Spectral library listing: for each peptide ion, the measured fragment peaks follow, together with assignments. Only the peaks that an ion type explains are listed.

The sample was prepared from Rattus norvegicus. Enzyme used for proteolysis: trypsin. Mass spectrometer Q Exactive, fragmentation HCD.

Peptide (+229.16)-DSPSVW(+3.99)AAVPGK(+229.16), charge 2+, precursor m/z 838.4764
230.1697 425 cleaved tag
345.1974 235 b1
376.2754 210 y1
404.2322 55 a2
432.2285 236 b2
530.3481 999 y3
588.3177 51 a4
616.3112 91 b4
687.3845 80 a5
715.3784 86 b5
771.4907 54 y6
905.4529 198 b6
976.4918 276 b7
1047.5292 322 b8
1146.6018 171 b9
Confidence: highly likely

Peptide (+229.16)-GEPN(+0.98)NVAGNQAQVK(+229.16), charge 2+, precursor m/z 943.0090
230.1700 796 cleaved tag
287.1917 285 b1
376.2757 714 y1
388.2391 520 a2
416.2339 999 b2
475.3446 368 y2
603.3996 165 y3
628.3134 626 b4
674.4395 275 y4
735.3934 74 y12++
742.3560 367 b5
785.4736 41 y5-NH3
802.4931 178 y5
813.4271 192 a6
841.4193 234 b6
912.4573 299 b7
916.5374 59 y6
934.0006 88 precursor-H2O++
934.5028 329 precursor-NH3++
973.5606 369 y7
1044.6028 378 y8
1083.5238 79 b9
1143.6620 147 y9
1211.5791 91 b10
1257.7023 223 y10
1282.6177 79 b11
1410.6658 195 b12
1452.7516 69 y12-NH3
1469.7922 375 y12
1509.7421 74 b13
Confidence: almost certain

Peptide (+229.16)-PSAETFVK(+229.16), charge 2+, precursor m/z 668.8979
230.1698 999 cleaved tag
376.2763 548 y1
414.2546 110 b2
475.3424 83 y2
485.2904 87 b3
614.3341 137 b4
622.4097 133 y3
715.3801 268 b5
723.4578 297 y4
834.4542 72 a6
852.4996 77 y5
862.4494 281 b6
923.5440 82 y6
961.5103 285 b7
1010.5718 129 y7
Confidence: almost certain

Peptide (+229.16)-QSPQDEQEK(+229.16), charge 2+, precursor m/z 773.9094
101.0712 15 immonium Q
226.1184 31 int PQ
230.1700 999 cleaved tag
330.2336 341 a1
341.1454 51 int PQD
358.2284 745 b1
376.2753 398 y1
417.2655 233 a2
427.2497 43 b2-H2O
428.1782 29 int SPQD
445.2604 590 b2
470.1876 38 int PQDE
487.3077 20 y2-H2O
505.3180 174 y2
543.2703 20 y7-NH3++
551.7825 55 y7++
595.2984 25 y8++
598.2473 22 int PQDEQ
615.3674 21 y3-H2O
616.3503 53 y3-NH3
633.3763 210 y3
642.3765 44 a4
670.3710 71 b4
727.2895 28 int PQDEQE
744.4097 76 y4-H2O
762.4190 455 y4
764.9044 122 precursor-H2O++
765.3967 190 precursor-NH3++
767.3865 16 b5-H2O
768.3733 24 b5-NH3
785.3981 519 b5
860.4232 21 y5-NH3
877.4456 161 y5
886.4479 33 a6
914.4404 140 b6
988.4794 28 y6-NH3
1005.5037 45 y6
1014.5062 26 a7
1042.4979 115 b7
1084.5476 22 y7-H2O
1085.5342 24 y7-NH3
1102.5570 519 y7
1143.5468 48 a8
1171.5441 152 b8
1189.5873 406 y8
Confidence: almost certain

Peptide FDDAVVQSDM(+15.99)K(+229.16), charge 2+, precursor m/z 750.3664
101.0711 19 immonium Q
120.0809 890 immonium F
230.1701 361 cleaved tag
235.1075 108 a2
263.1025 280 b2
270.1813 20 int AVV
286.1395 156 int DAV
302.0981 414 int DDA
360.1196 21 b3-H2O
376.2755 317 y1
378.1293 999 b3
401.1665 207 int DDAV
418.2115 61 y5-H2O++
421.1715 178 a4
431.1564 62 b4-H2O
449.1665 411 b4
459.3125 498 y2-CH4SO
520.2404 143 a5
523.3110 207 y2
530.2241 21 b5-H2O
548.2350 97 b5
574.3397 173 y3-CH4SO
638.3375 85 y3
661.3713 531 y4-CH4SO
725.3696 280 y4
789.4296 520 y5-CH4SO
835.4195 38 y5-H2O
836.4019 84 y5-NH3
853.4252 225 y5
888.4981 660 y6-CH4SO
952.4971 216 y6
987.5665 106 y7-CH4SO
1051.5646 33 y7
Confidence: almost certain

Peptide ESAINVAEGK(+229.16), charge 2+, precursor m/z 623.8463
102.0552 15 a1
157.1335 94 int AI-CO
185.1282 28 int AI
186.1240 102 int NV-CO
199.0714 192 b2-H2O
214.1185 99 int NV
217.0817 68 b2
228.1342 124 int IN
230.1702 382 cleaved tag
270.1084 293 b3-H2O
285.1554 18 int NVA
288.1188 248 b3
299.1712 66 int AIN
327.2022 23 int INV
373.2078 24 a4
376.2758 146 y1
383.1931 46 b4-H2O
401.2031 28 b4
433.2973 492 y2
497.2326 15 b5-H2O
544.3282 60 y3-H2O
562.3397 453 y3
596.3021 24 b6-H2O
633.3768 999 y4
732.4443 255 y5
829.4592 48 y6-NH3
846.4881 311 y6
Confidence: almost certain